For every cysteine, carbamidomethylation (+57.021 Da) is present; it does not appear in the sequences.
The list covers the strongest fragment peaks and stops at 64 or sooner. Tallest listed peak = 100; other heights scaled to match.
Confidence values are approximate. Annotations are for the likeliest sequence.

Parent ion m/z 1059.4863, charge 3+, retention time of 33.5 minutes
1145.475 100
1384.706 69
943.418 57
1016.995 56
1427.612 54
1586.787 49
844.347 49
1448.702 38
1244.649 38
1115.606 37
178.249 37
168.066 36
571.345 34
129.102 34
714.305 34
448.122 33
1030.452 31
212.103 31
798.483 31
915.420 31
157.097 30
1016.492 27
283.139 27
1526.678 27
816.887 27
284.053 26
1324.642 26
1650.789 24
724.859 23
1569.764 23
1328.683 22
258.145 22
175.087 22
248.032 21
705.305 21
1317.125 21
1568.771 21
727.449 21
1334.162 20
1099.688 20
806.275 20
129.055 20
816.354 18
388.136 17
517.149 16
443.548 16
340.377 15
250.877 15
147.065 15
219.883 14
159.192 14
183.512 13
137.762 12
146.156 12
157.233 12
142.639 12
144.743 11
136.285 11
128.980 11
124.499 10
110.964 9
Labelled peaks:
571.345	y(5)
727.449	y(6)
798.483	y(7)
1115.606	y(10)
1244.649	y(11)
1448.702	y(13)
724.859	y(13)^2
1650.789	y(14)
1016.492	y(18)^2
1317.125	y(23)^2
157.097	b(2)
844.347	b(7)
943.418	b(8)
1030.452	b(9)
1145.475	b(10)
1427.612	b(13)
714.305	b(13)^2
1526.678	b(14)
1384.706	y(13)-64
1586.787	y(14)-64
816.887	y(14)-18^2
705.305	b(13)-18^2
129.102	a(2)
258.145	a(3)
816.354	a(7)
915.420	a(8)
212.103	int. PN
283.139	int. PNA
388.136	int. EEE
1016.995	y(18)^2 isotope
Sequence: GVEEEYHVSDPNAVW(+15.99)GM(+15.99)ESTEARPVVEK (90%)
Modified residues: oxidation on W15 and oxidation on M17 | Molecular formula: C136H206N36O50S | Matched intensity: 66% | Bonds covered: 14 of 27 | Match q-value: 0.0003 | Measured neutral mass: 3175.437 Da | Order not shown by the fragments: G1-V2, Y6-H7, P11-A13, G16-M17, S19-E21, P24-K28

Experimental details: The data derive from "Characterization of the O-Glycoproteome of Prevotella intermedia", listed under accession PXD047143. Species: Prevotella intermedia ATCC 25611 = DSM 20706. Experimental condition: strain: ATCC 25611. The proteins were cleaved with trypsin. The peptides were measured on Orbitrap Fusion Lumos.